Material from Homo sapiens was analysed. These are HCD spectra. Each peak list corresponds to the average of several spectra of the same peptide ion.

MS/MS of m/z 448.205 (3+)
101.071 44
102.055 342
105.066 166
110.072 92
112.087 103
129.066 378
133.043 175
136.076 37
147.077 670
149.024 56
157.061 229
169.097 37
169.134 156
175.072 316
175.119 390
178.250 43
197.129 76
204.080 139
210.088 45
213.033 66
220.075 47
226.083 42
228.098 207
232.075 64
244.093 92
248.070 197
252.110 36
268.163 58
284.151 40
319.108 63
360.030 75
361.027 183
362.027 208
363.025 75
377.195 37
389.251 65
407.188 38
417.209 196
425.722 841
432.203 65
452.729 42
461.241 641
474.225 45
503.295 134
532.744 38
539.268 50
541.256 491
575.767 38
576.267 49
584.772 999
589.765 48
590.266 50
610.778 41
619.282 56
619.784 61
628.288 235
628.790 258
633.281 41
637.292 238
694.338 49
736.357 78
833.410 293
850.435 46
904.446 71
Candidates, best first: {"SSSC(cam)APVYC(cam)RR": "confident"}
Elemental formula: C53H87N19O18S2; Calculated mass: 1341.5918 Da; Explained intensity: 74%; Bond coverage: 7 of 10; Residues whose order the peaks leave open: V7-R10
Fragment ions: 112.087: R-NH3 immonium; 133.043: C(cam) immonium; 136.076: Y immonium; 147.077: a2; 157.061: b2-H2O; 169.097: internal-AP; 169.134: internal-PV-CO; 175.072: b2; 175.119: y1; 197.129: internal-PV; 204.080: internal-C(cam)A-CO; 220.075: internal-SC(cam)-CO; 232.075: internal-C(cam)A; 244.093: b3-H2O; 248.070: internal-SC(cam); 268.163: internal-APV; 319.108: internal-SC(cam)A; 377.195: y5++; 417.209: y6-NH3++; 425.722: y6++; 452.729: y7-NH3++; 461.241: y7++; 474.225: y3-NH3; 532.744: y8-NH3++; 541.256: y8++; 575.767: y9-H2O++; 576.267: y9-H2O++ isotope; 584.772: y9++; 619.282: y10-H2O++; 619.784: y10-H2O++ isotope; 628.288: y10++; 628.790: y10++ isotope; 637.292: y4-NH3; 736.357: y5-NH3; 833.410: y6-NH3; 850.435: y6; 904.446: y7-NH3